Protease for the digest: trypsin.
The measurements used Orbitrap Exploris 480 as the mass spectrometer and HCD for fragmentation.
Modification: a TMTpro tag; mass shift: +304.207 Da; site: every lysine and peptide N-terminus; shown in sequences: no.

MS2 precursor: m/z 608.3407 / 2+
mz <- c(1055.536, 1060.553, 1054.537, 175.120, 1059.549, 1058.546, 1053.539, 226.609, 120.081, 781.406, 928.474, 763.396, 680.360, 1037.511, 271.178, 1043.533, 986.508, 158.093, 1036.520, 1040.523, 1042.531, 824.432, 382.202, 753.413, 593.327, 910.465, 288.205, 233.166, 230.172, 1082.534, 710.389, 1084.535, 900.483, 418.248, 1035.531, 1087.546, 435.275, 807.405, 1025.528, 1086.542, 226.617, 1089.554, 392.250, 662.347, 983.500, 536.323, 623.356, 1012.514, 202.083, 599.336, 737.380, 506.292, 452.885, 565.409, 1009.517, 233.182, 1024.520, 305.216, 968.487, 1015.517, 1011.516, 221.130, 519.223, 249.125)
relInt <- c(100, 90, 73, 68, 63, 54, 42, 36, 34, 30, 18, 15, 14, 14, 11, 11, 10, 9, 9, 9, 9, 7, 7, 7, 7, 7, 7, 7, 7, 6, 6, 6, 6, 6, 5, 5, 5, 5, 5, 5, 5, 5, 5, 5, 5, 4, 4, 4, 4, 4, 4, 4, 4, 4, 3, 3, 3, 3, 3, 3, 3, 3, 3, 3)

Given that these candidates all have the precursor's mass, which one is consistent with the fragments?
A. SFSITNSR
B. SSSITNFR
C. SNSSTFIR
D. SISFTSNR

Choose C, SNSSTFIR.

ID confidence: very strong, 99%
What each peak is:
120.081: imm F
158.093: y1-NH3
175.120: y1
271.178: y2-NH3
288.205: y2
305.216: tag ion
392.250: b1
418.248: y3-NH3
435.275: y3
506.292: b2
536.323: y4
593.327: b3
599.336: precursor-H2O^2+
623.356: y5
662.347: b4-H2O
680.360: b4
710.389: y6
753.413: a5
763.396: b5-H2O
781.406: b5
807.405: y7-NH3
824.432: y7
900.483: a6
910.465: b6-H2O
928.474: b6